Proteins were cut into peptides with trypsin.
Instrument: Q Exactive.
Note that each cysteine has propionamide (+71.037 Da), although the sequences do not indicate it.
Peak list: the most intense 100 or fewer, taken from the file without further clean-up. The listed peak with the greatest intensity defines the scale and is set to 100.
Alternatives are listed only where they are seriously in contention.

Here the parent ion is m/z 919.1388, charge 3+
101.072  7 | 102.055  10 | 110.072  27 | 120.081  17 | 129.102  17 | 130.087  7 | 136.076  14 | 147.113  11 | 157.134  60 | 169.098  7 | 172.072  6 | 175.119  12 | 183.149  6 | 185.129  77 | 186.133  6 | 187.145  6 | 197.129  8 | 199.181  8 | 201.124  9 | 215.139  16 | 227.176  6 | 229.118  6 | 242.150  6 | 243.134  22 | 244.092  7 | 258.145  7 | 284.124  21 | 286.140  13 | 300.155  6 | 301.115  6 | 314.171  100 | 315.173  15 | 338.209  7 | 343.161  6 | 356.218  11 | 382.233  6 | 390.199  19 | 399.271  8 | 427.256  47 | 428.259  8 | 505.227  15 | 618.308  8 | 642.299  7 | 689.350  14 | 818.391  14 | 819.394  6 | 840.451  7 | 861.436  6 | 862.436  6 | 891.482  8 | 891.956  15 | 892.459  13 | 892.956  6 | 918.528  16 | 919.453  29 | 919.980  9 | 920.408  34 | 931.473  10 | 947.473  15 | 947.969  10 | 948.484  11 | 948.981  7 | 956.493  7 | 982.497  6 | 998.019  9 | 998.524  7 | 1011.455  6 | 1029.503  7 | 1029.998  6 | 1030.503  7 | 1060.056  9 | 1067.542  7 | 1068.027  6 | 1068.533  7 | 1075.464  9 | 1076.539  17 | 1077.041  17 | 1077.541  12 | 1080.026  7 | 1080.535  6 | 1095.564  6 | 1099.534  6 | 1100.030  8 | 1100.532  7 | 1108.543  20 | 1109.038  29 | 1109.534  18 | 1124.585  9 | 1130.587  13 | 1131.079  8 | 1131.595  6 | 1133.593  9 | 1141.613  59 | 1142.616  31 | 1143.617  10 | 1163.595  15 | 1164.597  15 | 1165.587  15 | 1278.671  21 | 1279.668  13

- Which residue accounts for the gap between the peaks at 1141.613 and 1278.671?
  The distance between the peaks is 137.058, which fits the residue mass of histidine (H), 137.059.

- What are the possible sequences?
  AIELLGTM[+15.9949]QGGYNIHPLIEALDNEK
How sure: high
Other candidates: nothing close

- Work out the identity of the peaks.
  101.072	imm(Q)
102.055	imm(E)
110.072	imm(H)
129.102	y1-H2O
130.087	y1-NH3
136.076	imm(Y)
147.113	y1
157.134	a2
185.129	b2
186.133	b2 iso1
199.181	int LL-CO
201.124	int LD-CO
215.139	int IE-CO
227.176	int LL
229.118	int LD
243.134	int IE
244.092	int NE
258.145	y2-H2O
300.155	int ALD
314.171	b3
315.173	b3 iso1
338.209	int IEL-H2O
343.161	int LDN
356.218	int IEL
390.199	y3
427.256	b4
428.259	b4 iso1
505.227	y4
618.308	y5
689.350	y6
818.391	y7
819.394	y7 iso1
891.956	y16++
892.459	y16++ iso1
892.956	y16++ iso2
931.473	y8
947.473	y17-NH3++
947.969	y17-NH3++ iso1
1029.503	y18++
1029.998	y18++ iso1
1030.503	y18++ iso2
1076.539	y20-CH4SO++
1077.041	y20-CH4SO++ iso1
1077.541	y20-CH4SO++ iso2
1080.026	y19++
1080.535	y19++ iso1
1099.534	y20-H2O++
1100.030	y20-H2O++ iso1
1100.532	y20-H2O++ iso2
1108.543	y20++
1109.038	y20++ iso1
1109.534	y20++ iso2
1124.585	y10-NH3
1141.613	y10
1142.616	y10 iso1
1143.617	y10 iso2
1278.671	y11
1279.668	y11 iso1

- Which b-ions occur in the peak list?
  b2, b3 and b4.

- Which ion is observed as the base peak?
  The annotation at m/z 314.171 is b3, which stands for the first 3 residues (AIE), charge 1+.

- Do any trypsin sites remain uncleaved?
  Missed cleavages: none.

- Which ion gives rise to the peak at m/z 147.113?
  mz=147.113; ion=y1; description=the last residue (K), charge 1+